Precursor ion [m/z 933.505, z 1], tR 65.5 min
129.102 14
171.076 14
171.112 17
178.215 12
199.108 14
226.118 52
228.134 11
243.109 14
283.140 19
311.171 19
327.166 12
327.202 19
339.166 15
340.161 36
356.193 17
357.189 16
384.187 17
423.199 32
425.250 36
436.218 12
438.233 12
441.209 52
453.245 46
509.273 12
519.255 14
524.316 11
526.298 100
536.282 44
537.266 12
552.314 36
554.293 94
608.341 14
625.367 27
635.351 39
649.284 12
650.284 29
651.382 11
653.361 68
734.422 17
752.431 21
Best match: TPQGGIVVY
Confidence: 0.99
Modifications: none
Molecular formula: C43H68N10O13
Share of listed intensity explained: 76%
Backbone bonds with an ion: 7 of 8
Protein: Kelch domain-containing protein 4 (KLHDC4, Q8TBB5)
Location: 239-247
Organism: Homo sapiens
Neutral mass: 932.498 Da
Residues whose order the peaks leave open: T1-P2
Annotated peaks: 199.108 [b2 +TP] | 327.166 [b3 +Q] | 384.187 [b4 +G] | 441.209 [b5 +G] | 554.293 [b6 +I] | 653.361 [b7 +V] | 752.431 [b8 +V] | 423.199 [b5-H2O] | 536.282 [b6-H2O] | 537.266 [b6-NH3] | 635.351 [b7-H2O] | 734.422 [b8-H2O] | 171.112 [a2] | 356.193 [a4] | 526.298 [a6] | 625.367 [a7] | 226.118 [int. PQ] | 228.134 [int. GGI] | 243.109 [int. QGG] | 283.140 [int. PQG] | 327.202 [int. GGIV] | 340.161 [int. PQGG] | 453.245 [int. PQGGI] | 552.314 [int. PQGGIV]

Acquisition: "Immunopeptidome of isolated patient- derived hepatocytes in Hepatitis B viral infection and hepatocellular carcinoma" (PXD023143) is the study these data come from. Source organism: Homo sapiens. The sample: extract: HLA-I bound peptides (immunoprecipitation). Digestion enzyme: none used. Spectra were recorded on Orbitrap Fusion Lumos using HCD fragmentation.